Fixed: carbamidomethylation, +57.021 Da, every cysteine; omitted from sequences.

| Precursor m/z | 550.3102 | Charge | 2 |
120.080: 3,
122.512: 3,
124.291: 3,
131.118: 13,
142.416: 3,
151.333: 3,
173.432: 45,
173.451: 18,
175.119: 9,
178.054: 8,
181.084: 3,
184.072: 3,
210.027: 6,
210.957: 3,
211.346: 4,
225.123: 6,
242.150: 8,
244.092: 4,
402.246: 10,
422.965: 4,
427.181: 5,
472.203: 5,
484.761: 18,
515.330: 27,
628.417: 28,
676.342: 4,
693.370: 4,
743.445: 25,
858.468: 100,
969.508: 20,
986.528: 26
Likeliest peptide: IQDDIINLR
P(correct): 99%
Could also be: none close
Molecular formula: C47H82N14O16
Calculated mass: 1098.6033 Da
Precursor error: +2.3 ppm
Bonds covered: 7 of 8
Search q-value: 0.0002
Residues the ladder does not order: N7-L8
Peak identities:
| m/z | ion |
|---|---|
| 175.119 | y1 |
| 402.246 | y3 |
| 515.330 | y4 |
| 628.417 | y5 |
| 743.445 | y6 |
| 858.468 | y7 |
| 986.528 | y8 |
| 242.150 | b2 |
| 472.203 | b4 |
| 969.508 | y8-NH3 |
| 484.761 | y8-H2O(2+) |
| 225.123 | b2-NH3 |
| 244.092 | int. QD |

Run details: Species: Mus musculus. The sample: material: testis lysate; treatment: SLX/SLXL1 antibody immunoprecipitation. The proteins were cleaved with trypsin. Fragmentation was done with HCD.